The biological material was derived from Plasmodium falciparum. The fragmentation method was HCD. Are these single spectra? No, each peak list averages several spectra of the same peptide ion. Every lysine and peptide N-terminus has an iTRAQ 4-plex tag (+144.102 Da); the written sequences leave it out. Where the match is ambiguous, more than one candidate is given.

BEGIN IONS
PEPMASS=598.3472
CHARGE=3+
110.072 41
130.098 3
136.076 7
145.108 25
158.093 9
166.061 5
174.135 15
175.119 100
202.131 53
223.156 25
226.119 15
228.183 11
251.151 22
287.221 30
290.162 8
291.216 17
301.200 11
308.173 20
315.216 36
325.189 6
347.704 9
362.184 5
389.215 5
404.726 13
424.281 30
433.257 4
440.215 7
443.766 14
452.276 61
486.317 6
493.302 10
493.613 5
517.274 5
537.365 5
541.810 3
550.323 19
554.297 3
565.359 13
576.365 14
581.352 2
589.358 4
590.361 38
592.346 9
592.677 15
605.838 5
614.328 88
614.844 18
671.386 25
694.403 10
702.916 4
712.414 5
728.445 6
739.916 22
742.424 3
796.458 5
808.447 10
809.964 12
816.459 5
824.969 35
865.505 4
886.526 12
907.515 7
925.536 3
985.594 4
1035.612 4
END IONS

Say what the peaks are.
175.119 -> y1; 389.215 -> y3; 517.274 -> y4; 614.328 -> y5; 886.526 -> y6; 443.766 -> y6++; 985.594 -> y7; 493.302 -> y7++; 550.323 -> y8++; 614.844 -> y9++; 671.386 -> y10++; 739.916 -> y11++; 493.613 -> y11+++; 796.458 -> y12++; 202.131 -> b1; 315.216 -> b2; 452.276 -> b3; 565.359 -> b4; 694.403 -> b5; 347.704 -> b5++; 808.447 -> b6; 404.726 -> b6++; 907.515 -> b7; 590.361 -> b8++; 702.916 -> b10++; 809.964 -> b12++; 158.093 -> y1-NH3; 541.810 -> y8-NH3++; 605.838 -> y9-H2O++; 581.352 -> b8-H2O++; 174.135 -> a1; 287.221 -> a2; 424.281 -> a3; 537.365 -> a4; 592.346 -> parent-H2O+++; 592.677 -> parent-NH3+++; 223.156 -> int. IH-CO; 226.119 -> int. PQ; 251.151 -> int. IH; 325.189 -> int. PQV; 440.215 -> int. PQVD; 486.317 -> int. NVK; 110.072 -> imm H; 145.108 -> tag ion

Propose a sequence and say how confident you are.
GIHIENVKPQVDR
Reliability: secure, 99%